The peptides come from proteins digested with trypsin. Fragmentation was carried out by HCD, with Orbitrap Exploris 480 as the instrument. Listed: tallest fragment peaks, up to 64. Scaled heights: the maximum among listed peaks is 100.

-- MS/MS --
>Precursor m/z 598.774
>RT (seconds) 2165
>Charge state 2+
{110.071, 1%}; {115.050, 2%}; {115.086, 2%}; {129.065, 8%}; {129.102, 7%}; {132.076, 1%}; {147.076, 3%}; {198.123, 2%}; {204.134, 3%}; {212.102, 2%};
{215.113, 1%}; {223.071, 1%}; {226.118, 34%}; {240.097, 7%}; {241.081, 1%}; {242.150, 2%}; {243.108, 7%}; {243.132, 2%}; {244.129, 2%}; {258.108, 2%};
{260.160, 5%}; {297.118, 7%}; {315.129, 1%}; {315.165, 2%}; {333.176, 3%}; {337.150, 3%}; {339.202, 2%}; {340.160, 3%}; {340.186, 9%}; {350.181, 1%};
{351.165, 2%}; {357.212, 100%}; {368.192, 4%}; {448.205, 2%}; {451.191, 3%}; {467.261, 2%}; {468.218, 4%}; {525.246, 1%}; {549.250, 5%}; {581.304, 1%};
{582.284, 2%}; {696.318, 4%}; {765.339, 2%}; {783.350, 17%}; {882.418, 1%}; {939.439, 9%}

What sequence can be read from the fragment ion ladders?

The precursor ion at m/z 598.774 carries charge 2+, so its neutral mass is 1195.533 Da.

From a start of water plus a proton (19.018), the y ions read from the C-terminal end:
y2 204.134: +185.116 = a gap that may be G + K (this step gives no order)
y3 333.176: +129.042 = E
y4 448.205: +115.029 = D
y5 549.250: +101.045 = T
y6 696.318: +147.068 = F
y7 783.350: +87.032 = S
y8 882.418: +99.068 = V
y9 939.439: +57.021 = G
MH+ - last y ion: 257.10 = a gap that may be A + W, or C(+57.02) + P, or E + Q (this step gives no order)

The b ions, taken from the N-terminus, build up from a proton (1.007):
b2 258.108: +257.101 = a gap that may be A + W, or C(+57.02) + P, or E + Q (this step gives no order)
b3 315.129: +57.021 = G

So far the sequence reads {257.101}GVSFTDE{185.116}, with masses in place of the unread parts.

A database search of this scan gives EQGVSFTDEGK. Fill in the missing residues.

257.101 Da is EQ, whose residues add up to 257.101.
185.116 Da is GK, whose residues add up to 185.116.
Calculated mass 1195.536 Da; observed 1195.533 Da.

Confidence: 0.99
Fragment annotation: int(GVS-H2O) at 226.118, y7 at 783.350, y9 at 939.439, y1-H2O at 129.102, b3-H2O at 297.118, b2-H2O at 240.097, y5 at 549.250, y6 at 696.318, y2 at 204.134, y3 at 333.176, y3-H2O at 315.165, int(GVS) at 244.129, y4 at 448.205, b2 at 258.108, y7-H2O at 765.339, y8 at 882.418, y10-H2O++ at 525.246, b2-NH3 at 241.081, b3 at 315.129